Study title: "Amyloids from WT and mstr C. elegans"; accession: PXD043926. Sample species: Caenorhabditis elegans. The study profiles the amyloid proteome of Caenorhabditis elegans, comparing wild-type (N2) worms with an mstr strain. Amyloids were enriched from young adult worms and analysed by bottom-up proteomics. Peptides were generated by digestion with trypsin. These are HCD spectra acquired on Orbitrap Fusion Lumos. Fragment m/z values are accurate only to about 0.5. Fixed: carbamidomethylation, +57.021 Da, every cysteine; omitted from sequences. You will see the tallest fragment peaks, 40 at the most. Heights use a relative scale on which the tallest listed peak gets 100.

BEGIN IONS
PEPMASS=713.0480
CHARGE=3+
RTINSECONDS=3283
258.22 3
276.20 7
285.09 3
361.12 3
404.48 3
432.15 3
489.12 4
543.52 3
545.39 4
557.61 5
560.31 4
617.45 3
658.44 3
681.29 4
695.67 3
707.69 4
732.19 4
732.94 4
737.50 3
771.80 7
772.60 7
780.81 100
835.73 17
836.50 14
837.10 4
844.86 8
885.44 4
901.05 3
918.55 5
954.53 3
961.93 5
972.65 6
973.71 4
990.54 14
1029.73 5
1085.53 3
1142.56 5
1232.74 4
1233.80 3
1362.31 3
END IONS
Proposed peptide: ASGSFQPTEFLSNLLEKLR 99%
Modified residues: none
Cleavages seen: 8 of 18
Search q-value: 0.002
Observed mass: 2136.122 Da
Order not shown by the fragments: A1-F5, T8-E9, S12-L14, E16-R19
Fragment annotation:
285.09: b4-18
432.15: b5-18
543.52: y9^2
545.39: y4
560.31: b6-18
658.44: y5
732.19: y12^2
780.81: y13^2
835.73: y14-18^2
844.86: y14^2
954.53: y8-18
972.65: y8
973.71: y8 13C
1232.74: y10
1233.80: y10 13C